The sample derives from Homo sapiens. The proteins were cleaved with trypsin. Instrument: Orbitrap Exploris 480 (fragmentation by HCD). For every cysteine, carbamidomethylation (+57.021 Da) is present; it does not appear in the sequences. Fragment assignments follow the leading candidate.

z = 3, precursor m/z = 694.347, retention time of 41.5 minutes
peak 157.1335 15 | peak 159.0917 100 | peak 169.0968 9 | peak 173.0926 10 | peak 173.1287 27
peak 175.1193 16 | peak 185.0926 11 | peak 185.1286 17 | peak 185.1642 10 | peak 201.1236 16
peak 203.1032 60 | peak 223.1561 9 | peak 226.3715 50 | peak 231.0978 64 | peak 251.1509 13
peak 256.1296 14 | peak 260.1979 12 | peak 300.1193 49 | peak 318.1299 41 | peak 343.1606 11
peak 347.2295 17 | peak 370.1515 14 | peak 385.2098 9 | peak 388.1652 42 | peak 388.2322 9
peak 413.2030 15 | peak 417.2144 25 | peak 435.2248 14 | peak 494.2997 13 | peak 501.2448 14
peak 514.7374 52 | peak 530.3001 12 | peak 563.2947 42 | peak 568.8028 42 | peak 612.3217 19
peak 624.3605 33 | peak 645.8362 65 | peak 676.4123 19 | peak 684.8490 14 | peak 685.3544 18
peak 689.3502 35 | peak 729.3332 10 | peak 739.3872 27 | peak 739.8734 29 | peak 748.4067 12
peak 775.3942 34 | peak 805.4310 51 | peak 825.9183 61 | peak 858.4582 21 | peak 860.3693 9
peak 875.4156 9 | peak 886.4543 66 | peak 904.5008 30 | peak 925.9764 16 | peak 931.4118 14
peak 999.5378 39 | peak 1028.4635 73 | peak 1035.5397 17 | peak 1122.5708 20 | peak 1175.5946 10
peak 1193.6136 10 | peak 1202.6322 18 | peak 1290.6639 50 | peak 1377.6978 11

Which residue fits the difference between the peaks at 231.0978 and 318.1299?
The gap equals 87.0321 and corresponds to serine (S), which has a residue mass of 87.0320.

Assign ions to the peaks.
  175.1193 y1
  563.2947 y5
  748.4067 y7
  805.4310 y8
  904.5008 y9
  1035.5397 y10
  1122.5708 y11
  1193.6136 y12
  1290.6639 y13
  645.8362 y13^2
  1377.6978 y14
  689.3502 y14^2
  739.8734 y15^2
  775.3942 y16^2
  825.9183 y17^2
  925.9764 y19^2
  231.0978 b2
  318.1299 b3
  1175.5946 y12-H2O
  300.1193 b3-H2O
  413.2030 b4-H2O
  203.1032 a2
  169.0968 int. PA
  173.0926 int. TA
  173.1287 int. SI-CO
  185.0926 int. SP
  201.1236 int. SI
  256.1296 int. SPA
  343.1606 int. SPAS

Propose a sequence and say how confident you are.
TESITATSPASMVGGKPGSFR [99%]

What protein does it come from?
Insulin receptor substrate 1 (IRS1, P35568), residues 305 to 325.

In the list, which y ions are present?
y1, y5, y7, y8, y9, y10, y11, y12, y13, y14, y15, y16, y17 and y19.